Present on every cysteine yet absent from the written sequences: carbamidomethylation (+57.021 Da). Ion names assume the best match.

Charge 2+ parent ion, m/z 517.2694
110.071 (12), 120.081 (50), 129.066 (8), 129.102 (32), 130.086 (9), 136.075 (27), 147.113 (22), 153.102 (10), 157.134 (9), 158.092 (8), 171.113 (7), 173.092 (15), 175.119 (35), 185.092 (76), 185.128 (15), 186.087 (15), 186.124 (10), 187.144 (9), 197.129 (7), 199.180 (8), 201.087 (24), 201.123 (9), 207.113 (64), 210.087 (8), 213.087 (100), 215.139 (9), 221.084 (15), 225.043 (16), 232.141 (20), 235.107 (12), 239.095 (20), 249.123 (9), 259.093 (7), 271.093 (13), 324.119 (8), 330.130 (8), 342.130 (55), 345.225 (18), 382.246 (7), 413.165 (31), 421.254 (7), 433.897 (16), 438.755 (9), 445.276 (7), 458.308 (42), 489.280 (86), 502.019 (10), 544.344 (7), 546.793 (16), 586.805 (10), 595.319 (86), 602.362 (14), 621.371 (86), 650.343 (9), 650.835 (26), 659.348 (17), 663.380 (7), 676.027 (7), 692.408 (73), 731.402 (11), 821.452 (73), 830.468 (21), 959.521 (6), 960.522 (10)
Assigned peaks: [(175.119, "y1+"), (232.141, "y2+"), (345.225, "y3+"), (458.308, "y4+"), (621.371, "y5+"), (692.408, "y6+"), (821.452, "y7+"), (213.087, "b2+"), (342.130, "b3+"), (413.165, "b4+"), (158.092, "y1-NH3+"), (324.119, "b3-H2O+"), (185.092, "a2+"), (171.113, "internal-IG"), (173.092, "internal-EA-CO"), (201.087, "internal-EA"), (207.113, "internal-AY-CO"), (235.107, "internal-AY"), (136.075, "imm. Y")]
Leading candidate: [Delta:H(2)C(2)]-ADEAYLIGR
Estimated confidence: 85%
Modified residues: an acetaldehyde adduct on the N-terminus
Monoisotopic mass: 1032.5240 Da
Precursor mass error: +0.2 ppm
Intensity explained: 52%
Backbone bonds with an ion: 7 of 8
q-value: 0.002
Species: Homo sapiens
Observed mass: 1032.524 Da
Order not fixed by the main ion series: A1-D2

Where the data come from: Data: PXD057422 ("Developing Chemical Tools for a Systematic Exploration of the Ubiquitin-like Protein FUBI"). The sample was sourced from Homo sapiens. Experimental condition: strain: HEK293T; material: cell lysate pulldown; extract: neutravidin affinity pulldown. Proteins were proteolysed with trypsin. Tandem mass spectra were obtained on Orbitrap Exploris 480. Note that fragments of known charge are reported as if singly charged.